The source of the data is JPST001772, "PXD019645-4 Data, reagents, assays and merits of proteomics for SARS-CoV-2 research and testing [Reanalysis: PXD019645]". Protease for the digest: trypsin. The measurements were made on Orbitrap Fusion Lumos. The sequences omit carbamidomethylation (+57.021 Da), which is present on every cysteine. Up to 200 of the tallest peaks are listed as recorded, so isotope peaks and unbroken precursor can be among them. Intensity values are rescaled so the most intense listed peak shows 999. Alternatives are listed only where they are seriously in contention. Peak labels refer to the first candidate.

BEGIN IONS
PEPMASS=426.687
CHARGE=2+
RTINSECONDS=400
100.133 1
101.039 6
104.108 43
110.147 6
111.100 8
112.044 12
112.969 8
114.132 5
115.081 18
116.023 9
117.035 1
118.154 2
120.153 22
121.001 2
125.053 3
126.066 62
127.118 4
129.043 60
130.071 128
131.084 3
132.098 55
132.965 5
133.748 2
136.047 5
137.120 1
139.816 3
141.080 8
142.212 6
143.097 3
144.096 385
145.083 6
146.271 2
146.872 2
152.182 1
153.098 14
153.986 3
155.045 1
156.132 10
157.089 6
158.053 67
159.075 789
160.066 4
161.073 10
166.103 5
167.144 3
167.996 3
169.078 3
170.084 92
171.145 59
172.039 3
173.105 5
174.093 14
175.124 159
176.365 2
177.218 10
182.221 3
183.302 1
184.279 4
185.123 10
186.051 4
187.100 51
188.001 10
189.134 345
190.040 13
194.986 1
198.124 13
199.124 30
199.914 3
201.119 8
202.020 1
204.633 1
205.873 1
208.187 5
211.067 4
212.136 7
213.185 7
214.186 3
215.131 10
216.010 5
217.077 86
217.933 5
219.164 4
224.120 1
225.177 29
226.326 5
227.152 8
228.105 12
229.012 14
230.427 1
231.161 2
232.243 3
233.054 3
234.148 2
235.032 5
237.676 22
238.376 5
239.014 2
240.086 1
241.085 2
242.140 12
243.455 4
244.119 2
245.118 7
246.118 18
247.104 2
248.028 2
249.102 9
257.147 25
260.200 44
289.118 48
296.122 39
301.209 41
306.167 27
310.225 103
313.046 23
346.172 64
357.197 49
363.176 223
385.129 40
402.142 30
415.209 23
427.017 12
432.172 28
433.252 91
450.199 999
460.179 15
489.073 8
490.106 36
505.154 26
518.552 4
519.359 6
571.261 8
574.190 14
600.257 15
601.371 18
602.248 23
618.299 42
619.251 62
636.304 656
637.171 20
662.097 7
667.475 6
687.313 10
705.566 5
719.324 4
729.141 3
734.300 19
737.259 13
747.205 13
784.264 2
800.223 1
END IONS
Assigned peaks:
175.124 y1
217.077 b2
306.167 y2
363.176 y3
450.199 y4
618.299 y5-H2O
619.251 y5-NH3
636.304 y5
719.324 y6-H2O
Putative peptide: DTWSGMR
ID confidence: high, 99%
Mods: none | Explained intensity: 38% | Backbone bonds with an ion: 5 of 6